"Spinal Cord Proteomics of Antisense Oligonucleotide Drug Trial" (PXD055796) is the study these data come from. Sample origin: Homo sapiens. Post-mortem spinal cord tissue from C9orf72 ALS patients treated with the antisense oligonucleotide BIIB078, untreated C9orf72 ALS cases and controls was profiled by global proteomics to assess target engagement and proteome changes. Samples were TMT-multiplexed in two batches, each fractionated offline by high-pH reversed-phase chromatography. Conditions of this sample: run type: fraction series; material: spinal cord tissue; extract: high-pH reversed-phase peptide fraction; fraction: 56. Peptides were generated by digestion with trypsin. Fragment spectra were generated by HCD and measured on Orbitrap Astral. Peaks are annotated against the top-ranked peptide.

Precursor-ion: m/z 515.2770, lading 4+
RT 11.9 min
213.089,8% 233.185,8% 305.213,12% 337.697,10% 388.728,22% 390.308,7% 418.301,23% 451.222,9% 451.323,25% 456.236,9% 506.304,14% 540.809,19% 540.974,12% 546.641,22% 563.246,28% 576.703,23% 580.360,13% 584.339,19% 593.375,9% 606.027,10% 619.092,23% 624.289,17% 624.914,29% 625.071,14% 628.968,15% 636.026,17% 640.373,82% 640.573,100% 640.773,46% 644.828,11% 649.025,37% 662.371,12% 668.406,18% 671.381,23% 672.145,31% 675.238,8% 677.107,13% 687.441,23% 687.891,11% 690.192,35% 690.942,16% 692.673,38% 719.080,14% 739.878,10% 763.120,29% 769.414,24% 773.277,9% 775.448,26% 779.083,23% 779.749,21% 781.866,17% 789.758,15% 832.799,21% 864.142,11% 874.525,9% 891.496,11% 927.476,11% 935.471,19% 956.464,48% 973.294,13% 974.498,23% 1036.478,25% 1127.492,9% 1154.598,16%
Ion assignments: 451.323 -> y1; 580.360 -> y2; 927.476 -> y5; 418.301 -> b1; 662.371 -> b3; 775.448 -> b4; 874.525 -> b5; 390.308 -> a1
Matches:
  (tmtpro)-LEDLVQESMEEK(tmtpro)	0.90
Monoisotopic mass: 2057.0848 Da
Precursor mass error: -2.8 ppm
Intensity explained: 10%
Cleavages seen: 7 of 11
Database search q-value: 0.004
Protein: Dystonin (DST, Q03001)
Protein positions: 843-854
Stretches of unproven order: E2-D3, Q6-E7, S8-E10